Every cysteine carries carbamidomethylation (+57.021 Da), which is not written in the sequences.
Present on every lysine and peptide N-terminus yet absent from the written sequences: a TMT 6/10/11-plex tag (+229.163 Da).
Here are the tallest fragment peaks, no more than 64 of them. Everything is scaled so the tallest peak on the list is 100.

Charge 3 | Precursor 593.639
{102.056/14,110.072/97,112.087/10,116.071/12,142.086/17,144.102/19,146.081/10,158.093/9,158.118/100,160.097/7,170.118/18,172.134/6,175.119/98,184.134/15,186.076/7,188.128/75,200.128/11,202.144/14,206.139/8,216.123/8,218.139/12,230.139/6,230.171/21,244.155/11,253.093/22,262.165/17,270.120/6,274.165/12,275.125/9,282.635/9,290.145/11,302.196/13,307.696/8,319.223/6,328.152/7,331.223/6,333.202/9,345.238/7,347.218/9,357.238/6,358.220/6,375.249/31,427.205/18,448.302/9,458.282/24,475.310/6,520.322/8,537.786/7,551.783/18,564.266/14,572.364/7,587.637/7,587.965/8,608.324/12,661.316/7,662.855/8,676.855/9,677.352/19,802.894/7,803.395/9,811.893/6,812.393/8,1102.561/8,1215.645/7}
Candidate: LDRETEELHHDR
Confidence: 0.99
Other possibilities: n/a
Theoretical neutral mass: 1777.8910 Da; Intensity explained: 43%; Bond coverage: 7 of 11; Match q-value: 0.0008; Source protein: Endothelial differentiation-related factor 1 (Edf1, Q9JMG1); Position in protein: 61-72; Species: Mus musculus; Order not shown by the fragments: L1-D2, E4-E7
Assignments: [(102.056, "imm. E"), (110.072, "imm. H"), (112.087, "imm. R-NH3"), (158.093, "y1-NH3"), (175.119, "y1"), (230.171, "whole tag"), (282.635, "y4++"), (290.145, "y2"), (307.696, "b3++"), (427.205, "y3"), (458.282, "b2"), (551.783, "b7++"), (564.266, "y4"), (587.637, "precursor-H2O+++"), (587.965, "precursor-NH3+++"), (608.324, "b8++"), (661.316, "y10++"), (676.855, "b9++"), (677.352, "y5"), (802.894, "b11++"), (803.395, "b11++ 13C"), (1102.561, "b7"), (1215.645, "b8")]

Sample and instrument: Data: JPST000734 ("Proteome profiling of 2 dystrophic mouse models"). The sample was sourced from Mus musculus. Sample conditions: strain: C57BL/6 background; material: tibialis anterior muscle; health: mixed: healthy and Duchenne muscular dystrophy models; time: 16 weeks of age; multiplexed genotypes: wild type, mdx, mdx52 (3 mice each); fraction: IEF fraction 71. Proteins were proteolysed with trypsin. Instrument and fragmentation method: Q Exactive, HCD.